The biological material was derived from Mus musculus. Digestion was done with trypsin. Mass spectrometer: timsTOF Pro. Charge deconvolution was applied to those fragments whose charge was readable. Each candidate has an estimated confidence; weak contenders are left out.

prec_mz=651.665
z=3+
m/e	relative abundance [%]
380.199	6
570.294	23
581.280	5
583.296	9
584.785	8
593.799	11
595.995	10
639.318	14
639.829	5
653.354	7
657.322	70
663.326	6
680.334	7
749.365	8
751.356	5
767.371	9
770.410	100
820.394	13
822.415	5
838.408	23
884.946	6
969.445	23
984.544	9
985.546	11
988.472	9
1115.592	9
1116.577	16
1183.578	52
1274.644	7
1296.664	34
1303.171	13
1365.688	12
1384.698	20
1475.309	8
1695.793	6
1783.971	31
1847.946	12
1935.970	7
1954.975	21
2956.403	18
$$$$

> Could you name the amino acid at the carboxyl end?
K (lysine).

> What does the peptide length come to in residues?
16 amino acid residues.

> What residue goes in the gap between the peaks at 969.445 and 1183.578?
A residue mass of 214.132, that of lysine (K) with hydroxyisobutyrylation, matches the observed gap of 214.133.

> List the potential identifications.
EHINSVSAMK[+86.0368]LSPYYK
P(correct): 90%

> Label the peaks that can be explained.
570.294 = y4 | 657.322 = y5 | 770.410 = y6 | 984.544 = y7 | 1115.592 = y8 | 380.199 = b3 | 680.334 = b6 | 767.371 = b7 | 838.408 = b8 | 969.445 = b9 | 1183.578 = b10 | 1296.664 = b11 | 822.415 = b14^2 | 639.318 = y5-18 | 749.365 = b7-18 | 820.394 = b8-18 | 639.829 = b11-18^2 | 1365.688 = b12-18 | 985.546 = y7 iso1

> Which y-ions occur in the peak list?
y4, y5, y6, y7 and y8.